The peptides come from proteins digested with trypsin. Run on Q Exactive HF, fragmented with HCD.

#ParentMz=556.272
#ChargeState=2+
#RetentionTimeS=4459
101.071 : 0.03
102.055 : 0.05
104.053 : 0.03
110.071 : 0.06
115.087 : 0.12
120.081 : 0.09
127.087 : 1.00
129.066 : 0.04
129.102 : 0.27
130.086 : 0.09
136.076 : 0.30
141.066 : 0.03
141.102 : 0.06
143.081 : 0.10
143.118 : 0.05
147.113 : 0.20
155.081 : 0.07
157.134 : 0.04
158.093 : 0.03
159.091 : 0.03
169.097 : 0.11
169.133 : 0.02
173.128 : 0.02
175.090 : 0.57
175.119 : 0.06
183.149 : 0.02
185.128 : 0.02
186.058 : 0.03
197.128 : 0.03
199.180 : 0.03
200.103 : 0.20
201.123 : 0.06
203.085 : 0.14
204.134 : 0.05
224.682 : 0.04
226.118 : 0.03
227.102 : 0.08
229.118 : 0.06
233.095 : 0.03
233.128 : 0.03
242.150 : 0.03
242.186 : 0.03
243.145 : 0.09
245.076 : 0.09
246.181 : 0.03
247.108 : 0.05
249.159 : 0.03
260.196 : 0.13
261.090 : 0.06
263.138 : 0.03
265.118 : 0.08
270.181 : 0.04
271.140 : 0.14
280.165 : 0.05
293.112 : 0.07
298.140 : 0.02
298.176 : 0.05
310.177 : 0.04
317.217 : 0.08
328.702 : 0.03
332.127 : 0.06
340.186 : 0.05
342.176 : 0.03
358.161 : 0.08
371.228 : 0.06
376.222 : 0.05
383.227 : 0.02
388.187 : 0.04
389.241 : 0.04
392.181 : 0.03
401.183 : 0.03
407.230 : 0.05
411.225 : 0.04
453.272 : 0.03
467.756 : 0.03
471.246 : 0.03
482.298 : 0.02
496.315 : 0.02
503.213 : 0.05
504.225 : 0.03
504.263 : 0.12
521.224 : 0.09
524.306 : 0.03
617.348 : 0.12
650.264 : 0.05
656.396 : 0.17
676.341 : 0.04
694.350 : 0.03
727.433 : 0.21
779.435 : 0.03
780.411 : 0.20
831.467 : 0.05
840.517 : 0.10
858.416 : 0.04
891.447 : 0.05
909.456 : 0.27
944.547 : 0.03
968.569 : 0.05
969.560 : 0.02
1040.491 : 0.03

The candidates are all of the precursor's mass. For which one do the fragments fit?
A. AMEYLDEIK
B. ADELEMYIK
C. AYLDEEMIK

Choice A, AMEYLDEIK. Per candidate, the matched b and y ions number 10 for A, 4 for B and 3 for C.

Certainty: 99%
Labelled peaks: {"175.090": "a_2", "136.076": "imm Y", "909.456": "y_7", "129.102": "y_1-H2O", "147.113": "y_1", "780.411": "y_6", "203.085": "b_2", "260.196": "y_2", "617.348": "y_5", "504.263": "y_4", "130.086": "y_1-NH3", "521.224": "internal-EYLD", "358.161": "internal-LDE", "332.127": "b_3", "371.228": "y_3-H2O", "891.447": "y_7-H2O", "102.055": "imm E", "389.241": "y_3", "471.246": "internal-LDEI", "1040.491": "y_8", "392.181": "internal-YLD", "104.053": "imm M", "242.186": "y_2-H2O"}